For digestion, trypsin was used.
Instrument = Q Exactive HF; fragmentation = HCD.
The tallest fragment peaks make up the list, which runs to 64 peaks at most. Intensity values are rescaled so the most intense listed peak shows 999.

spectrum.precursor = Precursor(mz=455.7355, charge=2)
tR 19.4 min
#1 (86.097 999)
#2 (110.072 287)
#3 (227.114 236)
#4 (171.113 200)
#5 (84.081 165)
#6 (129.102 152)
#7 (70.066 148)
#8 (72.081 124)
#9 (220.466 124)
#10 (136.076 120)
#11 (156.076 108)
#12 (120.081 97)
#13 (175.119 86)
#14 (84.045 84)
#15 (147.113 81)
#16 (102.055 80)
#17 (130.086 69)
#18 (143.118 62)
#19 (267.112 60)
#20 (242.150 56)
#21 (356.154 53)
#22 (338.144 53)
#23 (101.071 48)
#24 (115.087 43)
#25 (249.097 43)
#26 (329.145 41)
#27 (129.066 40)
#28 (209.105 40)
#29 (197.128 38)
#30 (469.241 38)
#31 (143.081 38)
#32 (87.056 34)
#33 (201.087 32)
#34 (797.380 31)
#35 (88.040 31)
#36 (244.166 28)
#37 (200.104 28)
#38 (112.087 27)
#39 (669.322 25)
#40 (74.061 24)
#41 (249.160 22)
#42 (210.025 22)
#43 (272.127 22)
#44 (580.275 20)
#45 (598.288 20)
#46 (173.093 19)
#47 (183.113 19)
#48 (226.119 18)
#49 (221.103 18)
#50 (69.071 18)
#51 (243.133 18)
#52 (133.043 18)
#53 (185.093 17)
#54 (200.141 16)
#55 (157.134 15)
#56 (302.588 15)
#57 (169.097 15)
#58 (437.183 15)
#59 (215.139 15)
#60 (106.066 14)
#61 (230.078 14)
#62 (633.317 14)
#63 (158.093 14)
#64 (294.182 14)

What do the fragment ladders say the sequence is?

Precursor m/z = 455.7355, charge = 2+, neutral mass = 909.456 Da.

Beginning at water plus a proton (19.018), read the y ions from the C-terminus:
y2 227.114: +208.096 = possibly A + H (order not shown)
y3 356.154: +129.040 = E
y4 469.241: +113.087 = L/I
y5 598.288: +129.047 = E
y6 669.322: +71.034 = A
y? 797.380: +128.058 = possibly Q, or A + G (order not shown)
Remainder from the last y ion to MH+: 113.08 = L/I

We read the b series from the N-terminus, starting from a proton (1.007):
b2 171.113: +170.106 = possibly A + V, or G + L/I (order not shown)
b3 242.150: +71.037 = A

From b 171.113, y 797.380 and the neutral mass: 57.02 = G

Together the steps give LGAAELE(208.096 Da), with each open stretch written as its mass. L is written for L/I.

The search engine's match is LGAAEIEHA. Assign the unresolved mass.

208.096 Da is HA, whose residues add up to 208.096.
The peptide's calculated mass is 909.456 Da.

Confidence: very strong
Fragment assignments:
- y2, 227.114
- y3, 356.154
- y4, 469.241
- y5, 598.288
- y6, 669.322
- y8, 797.380
- b2, 171.113
- b3, 242.150
- y2-H2O, 209.105
- y3-H2O, 338.144
- y4-H2O 2+, 226.119
- y5-H2O, 580.275
- a2, 143.118
- internal-GA-CO, 101.071
- internal-AA-CO, 115.087
- internal-GA, 129.066
- internal-AA, 143.081
- internal-AE-CO, 173.093
- internal-GAA, 200.104
- internal-AE, 201.087
- internal-EI-CO, 215.139
- internal-EI, 243.133
- internal-GAAE, 329.145
- immonium E-H2O, 84.045
- immonium L/I, 86.097
- immonium E, 102.055
- immonium H, 110.072